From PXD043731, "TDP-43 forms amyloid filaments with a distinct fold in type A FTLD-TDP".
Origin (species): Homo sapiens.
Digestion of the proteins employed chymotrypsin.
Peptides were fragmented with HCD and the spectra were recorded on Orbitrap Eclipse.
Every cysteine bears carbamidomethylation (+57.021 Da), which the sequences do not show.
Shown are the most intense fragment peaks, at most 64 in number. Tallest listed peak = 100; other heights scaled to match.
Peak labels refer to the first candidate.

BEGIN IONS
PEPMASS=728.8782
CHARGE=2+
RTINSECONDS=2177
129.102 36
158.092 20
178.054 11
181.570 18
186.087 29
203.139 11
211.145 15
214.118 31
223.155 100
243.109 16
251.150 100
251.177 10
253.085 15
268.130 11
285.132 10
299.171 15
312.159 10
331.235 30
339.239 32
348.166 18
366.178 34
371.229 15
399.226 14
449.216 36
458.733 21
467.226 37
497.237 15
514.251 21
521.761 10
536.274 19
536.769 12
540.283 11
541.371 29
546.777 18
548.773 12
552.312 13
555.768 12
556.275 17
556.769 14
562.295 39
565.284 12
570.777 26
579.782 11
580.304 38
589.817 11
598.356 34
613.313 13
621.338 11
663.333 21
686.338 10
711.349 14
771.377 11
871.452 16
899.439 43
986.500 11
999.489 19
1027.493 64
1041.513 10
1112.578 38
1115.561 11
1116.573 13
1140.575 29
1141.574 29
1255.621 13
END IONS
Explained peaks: {"y2": 203.139, "b2": 214.118, "b5": 613.313, "b7": 771.377, "b8": 899.439, "b9": 1027.493, "b9(2+)": 514.251, "b10": 1140.575, "b12(2+)": 663.333, "y3-18": 299.171, "a10": 1112.578, "b10 iso1": 1141.574}
Possible identities:
#1 VNQDRASQQINAL | 99%
Mass error: -0.8 ppm | Share of listed intensity explained: 23% | Bond coverage: 8 of 12 | Protein match: Kinesin-like protein KIF21A (KIF21A, Q7Z4S6) | Cleavage: one end was not made by the enzyme